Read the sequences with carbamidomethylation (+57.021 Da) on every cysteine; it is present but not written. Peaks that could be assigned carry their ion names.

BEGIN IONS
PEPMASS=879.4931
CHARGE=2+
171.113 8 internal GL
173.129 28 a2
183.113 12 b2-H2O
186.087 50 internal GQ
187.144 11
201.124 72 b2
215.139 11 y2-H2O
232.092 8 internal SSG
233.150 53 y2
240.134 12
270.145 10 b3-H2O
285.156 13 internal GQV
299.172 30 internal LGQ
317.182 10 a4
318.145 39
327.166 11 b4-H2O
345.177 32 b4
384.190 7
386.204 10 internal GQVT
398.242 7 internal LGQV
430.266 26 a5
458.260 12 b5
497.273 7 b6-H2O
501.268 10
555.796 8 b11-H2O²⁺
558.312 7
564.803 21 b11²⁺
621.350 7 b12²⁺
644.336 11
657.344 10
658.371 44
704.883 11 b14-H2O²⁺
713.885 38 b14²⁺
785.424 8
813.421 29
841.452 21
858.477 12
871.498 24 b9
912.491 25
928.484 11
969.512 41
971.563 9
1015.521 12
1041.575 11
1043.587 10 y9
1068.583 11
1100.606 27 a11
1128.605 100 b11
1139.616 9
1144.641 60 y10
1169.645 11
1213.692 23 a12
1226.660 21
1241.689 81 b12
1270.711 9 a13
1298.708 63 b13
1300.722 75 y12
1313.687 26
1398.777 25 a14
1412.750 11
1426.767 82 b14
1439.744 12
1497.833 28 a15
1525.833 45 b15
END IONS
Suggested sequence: LSSGLGVTRQELGQVTL (almost certain, 99%)
Modifications: none
Molecular formula: C75H132N22O26
Theoretical neutral mass: 1756.9683 Da
Precursor error: +1.9 ppm
Backbone bonds with an ion: 11 of 16
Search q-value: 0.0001
Protein: H-2 class II histocompatibility antigen gamma chain (Cd74, P04441)
Location: 263-279
Observed mass: 1756.972 Da
Order taken from the database: L1-S2, S3-G4, G6-V7, Q10-E11, T16-L17

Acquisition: MHC-II (I-Ab) complexes were immunoprecipitated with Y-3P antibody, acid-eluted and cleaned by SCX and C18 solid-phase extraction. Bacterial pellets were lysed in SDC and digested with Lys-C/trypsin. Nano-LC C18 reversed phase with positive-mode HCD DDA on a Q Exactive. No protease step here; the peptides were measured undigested. The data come from Q Exactive.